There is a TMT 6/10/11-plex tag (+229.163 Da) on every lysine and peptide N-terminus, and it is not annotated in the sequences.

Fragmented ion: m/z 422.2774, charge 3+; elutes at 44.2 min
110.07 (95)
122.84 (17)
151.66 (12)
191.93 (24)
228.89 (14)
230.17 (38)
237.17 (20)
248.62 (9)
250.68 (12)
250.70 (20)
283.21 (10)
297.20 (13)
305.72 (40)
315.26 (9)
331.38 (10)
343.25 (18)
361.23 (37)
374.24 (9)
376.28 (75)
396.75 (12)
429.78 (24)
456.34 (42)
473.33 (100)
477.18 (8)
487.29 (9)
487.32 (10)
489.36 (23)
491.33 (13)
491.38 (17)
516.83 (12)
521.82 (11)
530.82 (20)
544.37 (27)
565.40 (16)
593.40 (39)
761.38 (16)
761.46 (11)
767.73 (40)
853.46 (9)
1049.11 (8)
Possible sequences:
1) ILHQAPK (confidence 0.99)
PTMs: only the fixed ones
Calculated monoisotopic mass: 1263.8069 Da
Explained intensity: 57%
Bond coverage: 6 of 6
Protein match: Arginine--tRNA ligase (argS, A0AAC9LYU3)
Organism: Lacticaseibacillus rhamnosus
Order not shown by the fragments: none
Fragment matches: y1 376.28 | y2 473.33 | y2++ 237.17 | y3 544.37 | b1 343.25 | b2 456.34 | b3 593.40 | b3++ 297.20 | b4++ 361.23 | b5++ 396.75 | a1 315.26 | a3 565.40 | Imm-H 110.07 | intact tag 230.17

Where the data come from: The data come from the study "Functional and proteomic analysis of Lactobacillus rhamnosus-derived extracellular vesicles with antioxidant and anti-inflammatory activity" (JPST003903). The biological material was derived from Lacticaseibacillus rhamnosus. Sample conditions: strain: BS-Pro-8 (KCTC 15876BP); material: bacterial vesicles (extracellular vesicles and cell-derived vesicles, pooled); method: TMT 6-plex, nano-LC C18, Orbitrap Exploris 480; tmt channels: extracellular vesicles and cell-derived vesicles. Enzyme: trypsin. The spectra were recorded with HCD fragmentation.